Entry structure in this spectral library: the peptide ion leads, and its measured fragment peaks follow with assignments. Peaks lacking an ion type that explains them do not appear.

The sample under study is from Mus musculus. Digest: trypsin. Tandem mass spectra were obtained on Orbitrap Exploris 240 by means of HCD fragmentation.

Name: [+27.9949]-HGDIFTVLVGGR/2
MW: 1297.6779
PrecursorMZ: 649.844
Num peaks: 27
158.0925 91 y1-NH3
166.0609 392 b1
175.1189 310 y1
183.1126 125 int TV-H2O
185.1648 690 int VL-CO
195.0874 123 a2
201.1234 242 int TV
213.1597 729 int VL
223.0815 131 b2
232.1407 104 y2
289.1618 278 y3
310.1173 114 a3
338.1089 999 b3
388.2278 116 y4
423.1973 281 a4
451.1918 460 b4
501.3140 232 y5
598.2643 126 b5
600.3824 206 y6
640.8380 990 precursor-H2O^2
681.2986 144 b6-H2O
701.4304 621 y7
848.4968 982 y8
961.5919 168 y9
962.5996 178 y9 13C
1076.6042 266 y10
1133.6332 474 y11
Chance of being right: 90%

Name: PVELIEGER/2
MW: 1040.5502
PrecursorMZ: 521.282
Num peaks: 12
112.0869 92 imm R-NH3
129.1133 80 imm R
169.1331 958 a2
175.1187 602 y1
197.1279 432 b2
326.1707 185 b3
361.1823 162 y3
439.2542 86 b4
603.3060 327 y5
716.3939 436 y6
845.4339 999 y7
944.5021 310 y8
Chance of being right: 99%

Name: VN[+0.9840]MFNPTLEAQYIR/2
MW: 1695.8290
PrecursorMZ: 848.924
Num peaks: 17
175.1191 213 y1
187.1083 62 a2
215.1031 84 b2
394.1431 80 int N[+0.9840]MF
545.7997 102 y9^2
607.2501 62 b5
650.3604 120 y5
779.3964 149 y6
840.4083 83 precursor-NH3^2
892.4822 92 y7
993.5357 91 y8
1072.5626 61 y9-H2O
1073.5424 63 y9-NH3
1090.5870 999 y9
1204.6227 256 y10
1351.6913 142 y11
1352.6831 176 y11 13C
Chance of being right: 98%